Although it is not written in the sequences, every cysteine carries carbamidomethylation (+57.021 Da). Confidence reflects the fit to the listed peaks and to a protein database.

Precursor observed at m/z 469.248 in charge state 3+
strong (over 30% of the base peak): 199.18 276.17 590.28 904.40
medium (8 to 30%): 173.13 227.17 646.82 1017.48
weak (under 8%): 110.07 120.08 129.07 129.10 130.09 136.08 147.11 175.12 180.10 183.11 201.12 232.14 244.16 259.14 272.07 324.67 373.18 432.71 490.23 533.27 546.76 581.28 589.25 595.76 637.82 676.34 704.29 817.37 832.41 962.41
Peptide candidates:
1. LLSLDTDRTDTR (prob. 99%)
Mods: none | Elemental formula: C57H100N18O23 | Calculated monoisotopic mass: 1404.7209 Da | Share of listed intensity explained: 75% | Bond coverage: 8 of 11 | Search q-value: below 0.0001 | Protein: Regucalcin (100113493, A0A7M7R298) | Residues: 97-108 | Protein's organism: Nasonia vitripennis | Observed mass: 1404.722 Da
Peak labels: 173.13 = int(LS-CO), 175.12 = y1, 183.11 = int(LS-H2O), 199.18 = a2, 201.12 = int(LS), 227.17 = b2, 259.14 = y2-NH3, 276.17 = y2, 324.67 = y5(2+), 373.18 = y3-H2O, 432.71 = y7(2+), 490.23 = y8(2+), 546.76 = y9(2+), 581.28 = y10-H2O(2+), 590.28 = y10(2+), 637.82 = y11-H2O(2+), 646.82 = y11(2+), 962.41 = y8-NH3

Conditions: Sample: Nasonia vitripennis. Protein cleavage by trypsin. MS/MS acquired on Q Exactive HF.